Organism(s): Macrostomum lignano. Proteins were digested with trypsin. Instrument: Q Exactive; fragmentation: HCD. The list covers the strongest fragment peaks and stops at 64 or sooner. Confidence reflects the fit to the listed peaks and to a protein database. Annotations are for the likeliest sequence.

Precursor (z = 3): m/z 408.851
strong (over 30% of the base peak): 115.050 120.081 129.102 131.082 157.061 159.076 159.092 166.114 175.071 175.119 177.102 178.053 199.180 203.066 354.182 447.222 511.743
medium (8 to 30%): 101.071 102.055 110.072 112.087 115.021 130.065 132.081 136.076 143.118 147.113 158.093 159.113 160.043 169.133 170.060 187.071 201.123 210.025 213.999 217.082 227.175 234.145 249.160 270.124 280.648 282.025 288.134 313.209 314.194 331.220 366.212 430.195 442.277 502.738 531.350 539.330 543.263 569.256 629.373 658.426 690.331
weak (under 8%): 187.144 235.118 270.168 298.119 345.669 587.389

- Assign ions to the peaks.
  m/z 102.055: imm E
m/z 112.087: imm R-NH3
m/z 120.081: imm F
m/z 158.093: y1-NH3+
m/z 159.092: imm W
m/z 166.114: y2++
m/z 175.071: a2+
m/z 175.119: y1+
m/z 203.066: b2+
m/z 280.648: y4++
m/z 313.209: y2-H2O+
m/z 314.194: y2-NH3+
m/z 331.220: y2+
m/z 345.669: y5-NH3++
m/z 354.182: y5++
m/z 447.222: y6++
m/z 502.738: y7-H2O++
m/z 511.743: y7++
m/z 543.263: y4-NH3+
m/z 569.256: y8++
m/z 690.331: y5-NH3+

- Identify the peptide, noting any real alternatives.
  SDEWFNDRR - 0.99